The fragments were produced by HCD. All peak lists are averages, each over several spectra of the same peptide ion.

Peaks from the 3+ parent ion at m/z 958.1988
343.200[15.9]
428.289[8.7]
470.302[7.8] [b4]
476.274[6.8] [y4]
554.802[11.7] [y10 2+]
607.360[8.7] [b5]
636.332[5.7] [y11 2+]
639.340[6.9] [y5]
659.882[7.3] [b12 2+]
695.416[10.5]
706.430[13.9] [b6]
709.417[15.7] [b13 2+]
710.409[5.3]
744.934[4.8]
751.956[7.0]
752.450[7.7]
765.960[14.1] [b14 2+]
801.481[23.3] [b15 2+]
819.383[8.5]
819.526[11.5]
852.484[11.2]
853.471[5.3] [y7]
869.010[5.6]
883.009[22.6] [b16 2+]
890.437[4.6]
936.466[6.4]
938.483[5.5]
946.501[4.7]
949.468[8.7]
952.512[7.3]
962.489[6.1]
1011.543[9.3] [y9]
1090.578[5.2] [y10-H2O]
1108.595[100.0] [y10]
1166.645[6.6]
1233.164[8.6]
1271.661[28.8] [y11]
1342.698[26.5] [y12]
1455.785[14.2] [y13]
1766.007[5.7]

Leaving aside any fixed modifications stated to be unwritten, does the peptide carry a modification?
No, none.

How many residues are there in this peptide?
Its length is 26 residues.

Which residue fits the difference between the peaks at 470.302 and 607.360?
The two peaks differ by 137.058; this matches histidine (H), residue mass 137.059.

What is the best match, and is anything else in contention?
LDKLHVLGKGEQVLAYPGTTLYSLEK [high]

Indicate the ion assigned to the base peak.
That peak, m/z 1108.595, is y10: the last 10 residues (PGTTLYSLEK), charge 1+.